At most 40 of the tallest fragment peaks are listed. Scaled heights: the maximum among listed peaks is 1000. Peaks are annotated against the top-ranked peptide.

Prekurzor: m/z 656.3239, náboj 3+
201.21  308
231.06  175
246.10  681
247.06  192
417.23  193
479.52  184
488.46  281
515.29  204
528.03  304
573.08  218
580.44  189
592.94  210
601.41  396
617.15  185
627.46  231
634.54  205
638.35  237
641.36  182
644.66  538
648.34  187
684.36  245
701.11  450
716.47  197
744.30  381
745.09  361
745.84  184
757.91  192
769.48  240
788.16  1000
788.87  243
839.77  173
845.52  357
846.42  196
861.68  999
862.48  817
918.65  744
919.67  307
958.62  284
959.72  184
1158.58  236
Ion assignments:
488.46: y4
601.41: y5
716.47: y6
845.52: y7
958.62: y8
515.29: y9++
1158.58: y10
644.66: y11++
701.11: y12++
744.30: y13++
788.16: y14++
861.68: y15++
918.65: y16++
246.10: b2
846.42: y7 M+1
959.72: y8 M+1
Match: MNFSSIEEAIEDIRQGK
Assignment confidence: very strong
Mods: none | Molecular formula: C83H135N23O30S | Share of listed intensity explained: 54% | Source protein: Riboflavin biosynthesis protein RibBA (ribBA, B8I3K8) | Species: Ruminiclostridium cellulolyticum | Order not fixed by the main ion series: R14-K17

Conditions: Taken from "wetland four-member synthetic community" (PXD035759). Experimental condition: organism: Ruminiclostridium cellulolyticum + Desulfovibrio vulgaris + Methanospirillum hungatei + Methanosaeta concilii; strain: H10 + Hildenborough + JF-1 + GP6; material: cells (quad-culture cell pellet); medium: modified VM medium with 10 g/L cellulose. The proteins had been digested by trypsin. Mass spectrometer LTQ Orbitrap Elite, fragmentation HCD. Low-resolution MS/MS; allow 0.5 m/z on fragment masses.